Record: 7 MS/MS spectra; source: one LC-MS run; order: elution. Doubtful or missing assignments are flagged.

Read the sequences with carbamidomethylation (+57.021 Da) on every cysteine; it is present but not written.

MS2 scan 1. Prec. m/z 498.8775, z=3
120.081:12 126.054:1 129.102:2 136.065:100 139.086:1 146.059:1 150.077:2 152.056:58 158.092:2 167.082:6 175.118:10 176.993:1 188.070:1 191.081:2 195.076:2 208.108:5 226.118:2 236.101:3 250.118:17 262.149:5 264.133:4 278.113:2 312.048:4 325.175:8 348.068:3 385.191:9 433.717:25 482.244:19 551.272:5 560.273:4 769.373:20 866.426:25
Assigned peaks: {"158.092": "y1-NH3", "175.118": "y1", "250.118": "a2", "262.149": "y2", "278.113": "b2", "385.191": "y6²⁺", "433.717": "y7²⁺", "482.244": "y8²⁺", "560.273": "y10-H3PO4²⁺", "769.373": "y6", "866.426": "y7"}
Candidate: NYSS[Phospho]PPPCHLSR - tentative, 60% or NYS[Phospho]SPPPCHLSR - doubtful, 35%

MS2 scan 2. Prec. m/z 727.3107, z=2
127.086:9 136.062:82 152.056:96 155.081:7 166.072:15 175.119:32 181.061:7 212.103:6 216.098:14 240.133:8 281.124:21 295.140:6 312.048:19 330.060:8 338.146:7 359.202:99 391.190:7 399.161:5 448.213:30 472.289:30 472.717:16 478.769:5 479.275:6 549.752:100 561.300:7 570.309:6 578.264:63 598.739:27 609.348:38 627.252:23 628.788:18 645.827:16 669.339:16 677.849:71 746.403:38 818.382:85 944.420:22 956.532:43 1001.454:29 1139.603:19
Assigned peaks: {"127.086": "int GP-CO", "155.081": "int GP", "175.119": "y1", "212.103": "int GPG", "240.133": "b3-H2O", "391.190": "y3", "448.213": "y4", "472.717": "y9-H3PO4²⁺", "549.752": "y11-H3PO4²⁺", "561.300": "y5", "578.264": "y12-H3PO4²⁺", "598.739": "y11²⁺", "627.252": "y12²⁺", "628.788": "y13-H3PO4²⁺", "818.382": "y7", "944.420": "y9-H3PO4", "1001.454": "y10-H3PO4"}
Candidate: VTGPGGS[Phospho]PCLGSER - confident, 99%

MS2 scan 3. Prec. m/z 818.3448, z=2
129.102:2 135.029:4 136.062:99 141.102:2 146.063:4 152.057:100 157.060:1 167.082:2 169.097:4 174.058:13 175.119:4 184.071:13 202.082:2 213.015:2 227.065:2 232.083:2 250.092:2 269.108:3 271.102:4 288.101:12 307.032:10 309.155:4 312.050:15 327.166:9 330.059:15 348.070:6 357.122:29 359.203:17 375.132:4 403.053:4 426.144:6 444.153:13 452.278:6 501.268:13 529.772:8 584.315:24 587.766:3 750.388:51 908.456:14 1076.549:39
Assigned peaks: {"141.102": "int PA-CO", "146.063": "a1", "169.097": "int PA", "174.058": "b1", "175.119": "y1", "184.071": "int NS-H2O", "202.082": "int NS", "288.101": "b2", "327.166": "int PAGT", "357.122": "b3-H2O", "359.203": "y3", "375.132": "b3", "444.153": "b4-H2O", "584.315": "y5", "587.766": "y11²⁺", "750.388": "y7-H3PO4", "908.456": "y9-H3PO4", "1076.549": "y11-H3PO4"}
Candidate: [Acetyl]-MNSSPAGTPS[Phospho]PQPSR - confident, 98%

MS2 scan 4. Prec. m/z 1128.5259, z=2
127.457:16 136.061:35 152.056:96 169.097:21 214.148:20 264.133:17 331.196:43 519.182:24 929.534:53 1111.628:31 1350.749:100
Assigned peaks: {"169.097": "int PA", "331.196": "y3", "519.182": "b5", "929.534": "y9", "1111.628": "y11-H3PO4", "1350.749": "y14-H3PO4"}
Candidate: DSMNATSTPAALS[Phospho]PSVLTTPSK - tentative, 60%

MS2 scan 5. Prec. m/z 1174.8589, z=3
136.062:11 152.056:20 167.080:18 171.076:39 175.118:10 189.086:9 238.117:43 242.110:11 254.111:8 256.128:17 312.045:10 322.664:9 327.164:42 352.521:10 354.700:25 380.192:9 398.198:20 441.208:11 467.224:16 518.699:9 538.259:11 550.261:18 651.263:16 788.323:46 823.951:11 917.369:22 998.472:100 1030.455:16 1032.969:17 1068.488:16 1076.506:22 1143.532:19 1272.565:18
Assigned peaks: {"171.076": "b2-H2O", "175.118": "y1", "189.086": "b2", "238.117": "int APS-H2O", "242.110": "b3-H2O", "256.128": "int APS", "327.164": "int APSA", "380.192": "int LEH", "398.198": "int PSAAA", "651.263": "y5", "788.323": "y6", "917.369": "y7", "998.472": "y19²⁺", "1030.455": "y8", "1032.969": "y20-H3PO4²⁺", "1076.506": "y21-H3PO4²⁺", "1143.532": "y9", "1272.565": "y10"}
Candidate: STAPSAAASASASAAASS[Phospho]PAGGGAEALELLEHCGVCR - leaning, 70%

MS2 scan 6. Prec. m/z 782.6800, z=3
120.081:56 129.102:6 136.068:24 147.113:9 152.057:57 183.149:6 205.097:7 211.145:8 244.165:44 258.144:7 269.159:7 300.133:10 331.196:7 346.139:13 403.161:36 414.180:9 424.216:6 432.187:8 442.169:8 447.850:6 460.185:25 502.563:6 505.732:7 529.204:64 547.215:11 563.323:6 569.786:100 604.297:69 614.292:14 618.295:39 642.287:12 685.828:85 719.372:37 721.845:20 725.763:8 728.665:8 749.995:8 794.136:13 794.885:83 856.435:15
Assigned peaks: {"120.081": "imm(F)", "129.102": "y1-H2O", "147.113": "y1", "205.097": "int FG", "244.165": "y2", "258.144": "int GSL", "331.196": "y3", "346.139": "b3", "403.161": "b4", "432.187": "a5", "442.169": "b5-H2O", "460.185": "b5", "529.204": "b6-H2O", "547.215": "b6", "569.786": "y12²⁺", "604.297": "y13-H3PO4²⁺", "642.287": "b7-H2O", "685.828": "y14-H3PO4²⁺", "719.372": "y7", "794.885": "y16-H3PO4²⁺", "856.435": "y8"}
Candidate: [Gln->pyro-Glu]-QSFGGSLFAYS[Phospho]PGGAHGMLSSPK - confident, 99%

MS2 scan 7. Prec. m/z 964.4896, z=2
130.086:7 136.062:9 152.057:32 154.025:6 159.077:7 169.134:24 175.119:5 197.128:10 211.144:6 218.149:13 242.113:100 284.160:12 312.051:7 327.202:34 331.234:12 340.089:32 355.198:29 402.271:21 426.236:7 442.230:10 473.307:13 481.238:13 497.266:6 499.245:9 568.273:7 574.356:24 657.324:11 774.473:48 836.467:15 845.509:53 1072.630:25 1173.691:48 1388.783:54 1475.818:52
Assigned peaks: {"130.086": "y1-NH3", "159.077": "b2", "218.149": "y2", "242.113": "b3-H3PO4", "327.202": "int AALA", "331.234": "y3", "340.089": "b3", "355.198": "b4-H3PO4", "402.271": "y4", "442.230": "b5-H3PO4", "473.307": "y5", "499.245": "b6-H3PO4", "574.356": "y6", "657.324": "b8-H3PO4", "774.473": "y8", "836.467": "y18-H3PO4²⁺", "845.509": "y9", "1072.630": "y11", "1173.691": "y12", "1388.783": "y15", "1475.818": "y16"}
Candidate: SAT[Phospho]LSGSATNLASLTAALAK - fairly confident, 90% or S[Phospho]ATLSGSATNLASLTAALAK - doubtful, 5%

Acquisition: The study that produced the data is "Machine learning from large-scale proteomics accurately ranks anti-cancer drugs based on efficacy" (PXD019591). Sample species: Homo sapiens. Proteomic and phosphoproteomic profiling of a panel of AML, esophageal and hepatocellular carcinoma cell lines, each grown in three independent cultures, to train a machine learning model that ranks anti-cancer drugs by efficacy. Runs are basal profiles without drug treatment. Conditions of this sample: material: cancer cell line. Digested with trypsin. MS used: Q Exactive Plus.